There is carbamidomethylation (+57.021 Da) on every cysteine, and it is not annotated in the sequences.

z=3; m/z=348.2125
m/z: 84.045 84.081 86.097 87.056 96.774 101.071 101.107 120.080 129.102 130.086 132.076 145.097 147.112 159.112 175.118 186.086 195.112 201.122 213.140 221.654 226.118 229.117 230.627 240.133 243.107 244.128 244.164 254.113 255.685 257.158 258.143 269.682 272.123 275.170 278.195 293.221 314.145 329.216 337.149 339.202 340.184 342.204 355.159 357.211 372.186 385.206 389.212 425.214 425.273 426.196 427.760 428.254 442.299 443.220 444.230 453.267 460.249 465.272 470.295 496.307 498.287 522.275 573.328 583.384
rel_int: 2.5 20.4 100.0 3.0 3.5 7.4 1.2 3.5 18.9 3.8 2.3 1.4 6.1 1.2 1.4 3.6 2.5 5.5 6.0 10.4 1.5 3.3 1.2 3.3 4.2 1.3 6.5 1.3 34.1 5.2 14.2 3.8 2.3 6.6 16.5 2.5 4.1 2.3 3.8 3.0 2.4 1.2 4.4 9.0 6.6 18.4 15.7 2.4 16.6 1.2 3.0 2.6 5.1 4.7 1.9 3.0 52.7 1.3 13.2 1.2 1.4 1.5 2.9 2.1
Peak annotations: y1 +K (147.11); y2 +Q (275.17); y3 +N (389.21); y3 2+ (195.11); y4 +A (460.25); y4 2+ (230.63); y5 +L (573.33); y8 2+ +KDL (465.27); b3 +LKD (357.21); b4 +L (470.30); b5 +L (583.38); y1-H2O (129.10); y1-NH3 (130.09); y2-H2O (257.16); y2-NH3 (258.14); y3-NH3 (372.19); y4-NH3 (443.22); b3-H2O (339.20); b3-NH3 (340.18); b4-NH3 (453.27); a3 (329.22); a4 (442.30); internal AN (186.09); internal DL-CO (201.12); internal DL (229.12); internal NQ (243.11); internal KD (244.13); internal ANQ (314.15); Imm-Q-NH3 (84.05); Imm-K-NH3 (84.08); Imm-L/I (86.10); Imm-N (87.06); Imm-Q (101.07); Imm-K (101.11)
Candidates, best first:
- LKDLLANQK (99%)
Mods: none
Calculated monoisotopic mass: 1041.6182 Da
Precursor mass error: -2.5 ppm
Explained intensity: 68%
Order not fixed by the main ion series: K2-D3

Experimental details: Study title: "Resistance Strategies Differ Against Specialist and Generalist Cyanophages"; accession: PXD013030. Experimental condition: organism: Synechococcus; treatment: cyanophage infection. Proteins were cut into peptides with trypsin. Acquisition details: instrument Q Exactive, fragmentation HCD.